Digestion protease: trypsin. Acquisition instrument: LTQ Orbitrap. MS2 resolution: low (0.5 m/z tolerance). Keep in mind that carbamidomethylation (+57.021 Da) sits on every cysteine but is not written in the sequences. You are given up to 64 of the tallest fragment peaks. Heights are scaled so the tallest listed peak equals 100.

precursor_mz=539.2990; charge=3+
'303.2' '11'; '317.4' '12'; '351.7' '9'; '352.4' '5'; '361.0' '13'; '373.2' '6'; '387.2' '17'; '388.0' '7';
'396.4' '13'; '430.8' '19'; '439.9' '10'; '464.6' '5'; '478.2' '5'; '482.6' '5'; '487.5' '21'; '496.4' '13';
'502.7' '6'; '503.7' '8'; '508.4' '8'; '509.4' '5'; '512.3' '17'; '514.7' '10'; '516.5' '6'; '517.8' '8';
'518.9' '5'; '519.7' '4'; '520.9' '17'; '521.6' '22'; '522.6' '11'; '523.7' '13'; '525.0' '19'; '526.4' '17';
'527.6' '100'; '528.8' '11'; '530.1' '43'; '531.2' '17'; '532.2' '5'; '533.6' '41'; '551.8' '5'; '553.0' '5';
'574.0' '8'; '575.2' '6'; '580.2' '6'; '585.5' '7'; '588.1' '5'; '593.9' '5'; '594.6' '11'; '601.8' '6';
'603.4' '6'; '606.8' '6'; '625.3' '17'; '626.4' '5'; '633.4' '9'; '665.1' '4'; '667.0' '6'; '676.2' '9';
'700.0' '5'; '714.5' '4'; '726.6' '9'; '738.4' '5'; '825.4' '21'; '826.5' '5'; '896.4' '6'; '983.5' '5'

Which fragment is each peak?
512.3 y4, 625.3 y5, 738.4 y6, 825.4 y7, 896.4 y8, 983.5 y9, 633.4 b5, 317.4 b5 2+, 396.4 b7 2+, 603.4 b11 2+, 478.2 b4-H2O, 387.2 b7-H2O 2+, 430.8 b8-H2O 2+, 487.5 b9-H2O 2+, 726.6 b13-H2O 2+, 439.9 b8 2+ or y8-H2O 2+, 496.4 b9 2+ or b4, 533.6 parent-H2O 3+, 626.4 y5 isotope, 826.5 y7 isotope

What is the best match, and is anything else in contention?
- IRPEHSASILTYTK [secure, 99%]

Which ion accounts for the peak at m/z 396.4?
The ion observed at m/z 396.4 is b7 2+. It represents the first 7 residues (IRPEHSA), charge 2+.

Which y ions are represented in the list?
y4, y5, y6, y7, y8 and y9.

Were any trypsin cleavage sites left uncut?
No.